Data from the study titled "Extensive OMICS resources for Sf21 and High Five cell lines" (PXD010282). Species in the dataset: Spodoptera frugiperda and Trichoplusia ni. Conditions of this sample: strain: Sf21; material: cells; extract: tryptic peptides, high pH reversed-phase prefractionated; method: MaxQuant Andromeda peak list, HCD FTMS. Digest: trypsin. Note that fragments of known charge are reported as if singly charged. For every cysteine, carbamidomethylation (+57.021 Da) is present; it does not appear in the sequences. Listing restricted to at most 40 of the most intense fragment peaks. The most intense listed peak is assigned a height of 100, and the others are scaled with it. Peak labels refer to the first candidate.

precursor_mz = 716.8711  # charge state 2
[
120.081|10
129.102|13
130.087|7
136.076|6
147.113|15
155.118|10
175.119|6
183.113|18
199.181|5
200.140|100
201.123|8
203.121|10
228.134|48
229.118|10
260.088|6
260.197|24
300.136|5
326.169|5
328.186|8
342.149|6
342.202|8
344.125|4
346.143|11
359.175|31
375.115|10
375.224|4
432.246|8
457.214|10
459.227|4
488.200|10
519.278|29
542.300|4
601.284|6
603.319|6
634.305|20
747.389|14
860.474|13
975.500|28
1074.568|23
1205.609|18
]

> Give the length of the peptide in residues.
Number of residues: 13.

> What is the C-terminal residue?
That is lysine (K).

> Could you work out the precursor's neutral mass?
1431.728 Da. Working: subtract the proton mass 1.00728 from the m/z, then multiply by 2.

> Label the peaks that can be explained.
147.113 y1 +K, 260.197 y2 +I, 375.224 y3 +D, 432.246 y4 +G, 519.278 y5 +S, 634.305 y6 +D, 747.389 y7 +L, 860.474 y8 +L, 975.500 y9 +D, 1074.568 y10 +V, 1205.609 y11 +M, 228.134 b2 +NL, 359.175 b3 +M, 129.102 y1-H2O, 130.087 y1-NH3, 342.149 b3-NH3, 200.140 a2, 201.123 int. DL-CO, 229.118 int. DL, 260.088 int. DSG, 328.186 int. VDL, 342.202 int. DLL, 346.143 int. MVD, 375.115 int. DSGD, 459.227 int. LMVD

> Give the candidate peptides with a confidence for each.
NLMVDLLDSGDIK (near certain, 99%)

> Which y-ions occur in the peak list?
y1, y2, y3, y4, y5, y6, y7, y8, y9, y10 and y11.